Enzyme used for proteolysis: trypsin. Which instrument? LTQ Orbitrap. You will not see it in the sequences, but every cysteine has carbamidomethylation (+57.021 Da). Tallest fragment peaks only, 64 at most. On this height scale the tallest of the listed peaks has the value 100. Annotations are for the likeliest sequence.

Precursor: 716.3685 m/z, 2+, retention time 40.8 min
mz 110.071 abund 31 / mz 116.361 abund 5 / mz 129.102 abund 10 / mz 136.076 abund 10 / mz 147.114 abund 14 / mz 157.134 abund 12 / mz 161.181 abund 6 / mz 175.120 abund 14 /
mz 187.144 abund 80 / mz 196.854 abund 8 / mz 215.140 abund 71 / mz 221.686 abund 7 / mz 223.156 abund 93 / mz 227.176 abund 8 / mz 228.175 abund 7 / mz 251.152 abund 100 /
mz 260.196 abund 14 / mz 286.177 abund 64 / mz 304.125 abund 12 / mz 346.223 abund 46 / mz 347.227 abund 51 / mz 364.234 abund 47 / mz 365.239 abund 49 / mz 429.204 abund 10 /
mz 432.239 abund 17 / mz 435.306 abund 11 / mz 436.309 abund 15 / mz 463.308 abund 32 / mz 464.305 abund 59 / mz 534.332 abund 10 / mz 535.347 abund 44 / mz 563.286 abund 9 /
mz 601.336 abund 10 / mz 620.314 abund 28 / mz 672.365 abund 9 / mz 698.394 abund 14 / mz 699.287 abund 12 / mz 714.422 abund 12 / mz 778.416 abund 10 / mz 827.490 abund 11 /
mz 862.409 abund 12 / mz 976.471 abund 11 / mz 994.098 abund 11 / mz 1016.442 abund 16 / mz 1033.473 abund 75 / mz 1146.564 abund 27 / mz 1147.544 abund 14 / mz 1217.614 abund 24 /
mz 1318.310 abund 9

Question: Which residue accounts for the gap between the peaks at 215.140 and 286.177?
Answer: The peaks are 71.037 apart, matching alanine (A) with residue mass 71.037.

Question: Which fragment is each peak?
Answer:
147.114  y1
260.196  y2
432.239  y4
563.286  y5
620.314  y6
862.409  y8
976.471  y9
1033.473  y10
1146.564  y11
1217.614  y12
215.140  b2
286.177  b3
129.102  y1-H2O
1016.442  y10-NH3
187.144  a2

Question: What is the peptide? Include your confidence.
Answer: TLAIGNNQGMGDIK, probability 0.99

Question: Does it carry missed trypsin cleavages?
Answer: No, none.

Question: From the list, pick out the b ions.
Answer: b2 and b3.

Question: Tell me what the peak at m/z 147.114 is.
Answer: mz=147.114; ion=y1; description=the last residue (K), charge 1+